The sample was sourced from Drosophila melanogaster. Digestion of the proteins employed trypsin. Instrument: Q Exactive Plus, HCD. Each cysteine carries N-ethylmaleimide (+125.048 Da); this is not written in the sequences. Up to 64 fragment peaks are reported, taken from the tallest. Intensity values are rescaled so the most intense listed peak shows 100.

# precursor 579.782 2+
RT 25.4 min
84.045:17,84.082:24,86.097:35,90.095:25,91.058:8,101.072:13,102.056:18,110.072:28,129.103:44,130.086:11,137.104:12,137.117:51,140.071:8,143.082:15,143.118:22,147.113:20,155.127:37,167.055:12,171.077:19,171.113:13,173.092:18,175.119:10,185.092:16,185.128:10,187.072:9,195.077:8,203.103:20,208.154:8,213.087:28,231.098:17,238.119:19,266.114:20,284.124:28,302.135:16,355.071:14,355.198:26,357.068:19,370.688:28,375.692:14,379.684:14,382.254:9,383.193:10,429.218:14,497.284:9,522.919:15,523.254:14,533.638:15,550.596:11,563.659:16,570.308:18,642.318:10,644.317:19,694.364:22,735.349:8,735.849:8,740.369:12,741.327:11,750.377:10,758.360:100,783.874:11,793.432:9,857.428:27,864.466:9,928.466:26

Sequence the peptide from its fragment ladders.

Since the precursor at m/z 579.782 has charge 2+, its neutral mass is 1157.549 Da.

The y-ion series, read from the C-terminus, with a start of 19.018 (water plus a proton):
y1 155.127: +136.109 = K(+8.01)
y3 382.254: +227.127 = perhaps A + R, or L/I + N, or Q + V (order unknown)
y4 497.284: +115.030 = D
y5 644.317: +147.033 = M(+15.99)
y6 758.360: +114.043 = N
y7 857.428: +99.068 = V
y8 928.466: +71.038 = A
Remaining mass between the last y ion and MH+: 230.09 = perhaps E + T, or M + V (order unknown)

Reading the b ions from the N-terminus, with a proton (1.007) as the start:
b2 231.098: +230.091 = perhaps E + T, or M + V (order unknown)
b3 302.135: +71.037 = A

That gives [gap 230.091]AVNM(ox)D[gap 227.127]K(+8); these steps do not settle the rest.

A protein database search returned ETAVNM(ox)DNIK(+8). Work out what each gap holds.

ET weighs 230.090, for the gap of 230.091.
NI weighs 227.127, for the gap of 227.127.
Its calculated mass is 1157.548 Da, and the precursor gives 1157.549.

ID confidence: very strong
Fragment annotation:
84.045 → immonium E-H2O
86.097 → immonium L/I
102.056 → a1
137.117 → y1-H2O
155.127 → y1
203.103 → a2
213.087 → b2-H2O
231.098 → b2
284.124 → b3-H2O
302.135 → b3
379.684 → y6^2
382.254 → y3
383.193 → b4-H2O
429.218 → y7^2
497.284 → y4
644.317 → y5
694.364 → y6-CH4SO
741.327 → y6-NH3
758.360 → y6
793.432 → y7-CH4SO
857.428 → y7
864.466 → y8-CH4SO
928.466 → y8